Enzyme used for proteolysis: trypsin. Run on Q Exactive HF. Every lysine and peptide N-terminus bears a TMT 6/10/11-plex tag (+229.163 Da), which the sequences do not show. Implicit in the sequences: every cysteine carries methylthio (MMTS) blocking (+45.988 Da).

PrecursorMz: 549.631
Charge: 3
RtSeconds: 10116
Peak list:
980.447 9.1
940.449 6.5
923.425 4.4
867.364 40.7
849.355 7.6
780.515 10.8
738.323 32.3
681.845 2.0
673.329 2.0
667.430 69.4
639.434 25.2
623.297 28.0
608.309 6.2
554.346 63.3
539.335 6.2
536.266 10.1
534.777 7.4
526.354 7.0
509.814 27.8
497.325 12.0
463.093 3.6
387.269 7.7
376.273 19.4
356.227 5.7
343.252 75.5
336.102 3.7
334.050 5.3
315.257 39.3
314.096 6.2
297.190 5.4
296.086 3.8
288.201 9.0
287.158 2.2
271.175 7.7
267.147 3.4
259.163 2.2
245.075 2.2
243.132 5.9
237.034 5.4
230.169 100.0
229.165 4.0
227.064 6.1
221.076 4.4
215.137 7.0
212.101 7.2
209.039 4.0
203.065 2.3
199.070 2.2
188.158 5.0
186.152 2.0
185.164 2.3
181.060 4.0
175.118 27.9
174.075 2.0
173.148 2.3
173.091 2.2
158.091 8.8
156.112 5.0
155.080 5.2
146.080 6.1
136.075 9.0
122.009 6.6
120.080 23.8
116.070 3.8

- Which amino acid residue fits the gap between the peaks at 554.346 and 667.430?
  Measured gap 113.084 versus residue mass 113.084: a match to leucine or isoleucine (L/I).

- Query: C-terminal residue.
  Arginine (R)

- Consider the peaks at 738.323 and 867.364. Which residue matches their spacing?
  Observed difference: 129.041. Matching residue: glutamate (E). Residue mass: 129.043.

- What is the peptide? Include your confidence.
  IPGGIIEDSCVLR, 0.99

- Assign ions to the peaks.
  155.080 internal PG; 158.091 y(1)-NH3; 175.118 y(1); 203.065 internal DS; 209.039 internal SC-CO; 212.101 internal PGG; 215.137 internal IE-CO; 227.064 internal ED-H2O; 230.169 intact tag; 237.034 internal SC; 243.132 internal IE; 245.075 internal ED; 271.175 y(2)-NH3; 288.201 y(2); 315.257 a(1); 336.102 internal SCV; 343.252 b(1); 387.269 y(3); 497.325 b(3); 526.354 a(4); 536.266 y(4); 554.346 b(4); 623.297 y(5); 639.434 a(5); 667.430 b(5); 738.323 y(6); 780.515 b(6); 849.355 y(7)-H2O; 867.364 y(7); 980.447 y(8)

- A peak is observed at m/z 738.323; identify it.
  The ion at m/z 738.323 is y(6), corresponding to the last 6 residues (DSCVLR), charge 1+.